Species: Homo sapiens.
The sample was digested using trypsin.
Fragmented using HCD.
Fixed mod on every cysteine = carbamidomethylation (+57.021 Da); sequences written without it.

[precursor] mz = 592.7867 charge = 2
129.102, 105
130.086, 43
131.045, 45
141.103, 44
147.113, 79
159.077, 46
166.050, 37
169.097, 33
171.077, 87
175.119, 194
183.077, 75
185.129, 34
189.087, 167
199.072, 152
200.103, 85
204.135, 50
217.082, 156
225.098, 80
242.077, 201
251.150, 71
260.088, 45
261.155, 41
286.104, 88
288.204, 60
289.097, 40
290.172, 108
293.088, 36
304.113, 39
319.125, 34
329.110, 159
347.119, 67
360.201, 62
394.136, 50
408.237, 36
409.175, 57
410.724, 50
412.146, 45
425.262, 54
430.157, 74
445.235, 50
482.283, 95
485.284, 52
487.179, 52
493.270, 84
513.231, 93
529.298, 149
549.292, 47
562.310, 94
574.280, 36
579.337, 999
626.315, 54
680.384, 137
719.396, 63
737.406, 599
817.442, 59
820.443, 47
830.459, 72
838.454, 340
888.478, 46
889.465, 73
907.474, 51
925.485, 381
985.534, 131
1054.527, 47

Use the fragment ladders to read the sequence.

For the precursor at m/z 592.7867 in charge state 2+, the neutral mass is 1183.559 Da.

Reading the y ions from the C-terminus, with water plus a proton (19.018) as the start:
y1 175.119: +156.101 = R
y2 288.204: +113.085 = L/I
y3 425.262: +137.058 = H
y4 482.283: +57.021 = G
y5 579.337: +97.054 = P
y6 680.384: +101.047 = T
y7 737.406: +57.022 = G
y8 838.454: +101.048 = T
y9 925.485: +87.031 = S
y10 1054.527: +129.042 = E
Step from the final y ion to the whole peptide (MH+): 130.04 = S with the terminal +43.01

With a proton (1.007) as the starting point, the b ladder from the N-terminus reads:
b1 131.045: +130.038 = S with the terminal +43.01
b2 260.088: +129.043 = E
b3 347.119: +87.031 = S

Matched peptide: [Carbamyl]-SESTGTPGHLR. Calculated mass: 1183.558 Da. These steps cannot tell L from I.

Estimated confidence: firm
Assignments: 131.045 -> b1, 159.077 -> TG internal, 171.077 -> ST-H2O internal, 175.119 -> y1, 189.087 -> ST internal, 199.072 -> ES-H2O internal, 217.082 -> ES internal, 242.077 -> b2-H2O, 251.150 -> HL internal, 260.088 -> b2, 288.204 -> y2, 290.172 -> y5++, 319.125 -> a3, 329.110 -> b3-H2O, 347.119 -> b3, 360.201 -> y7-H2O++, 408.237 -> y3-NH3, 410.724 -> y8-H2O++, 425.262 -> y3, 430.157 -> b4-H2O, 482.283 -> y4, 487.179 -> b5-H2O, 562.310 -> y5-NH3, 579.337 -> y5, 680.384 -> y6, 719.396 -> y7-H2O, 737.406 -> y7, 820.443 -> y8-H2O, 838.454 -> y8, 907.474 -> y9-H2O, 925.485 -> y9, 1054.527 -> y10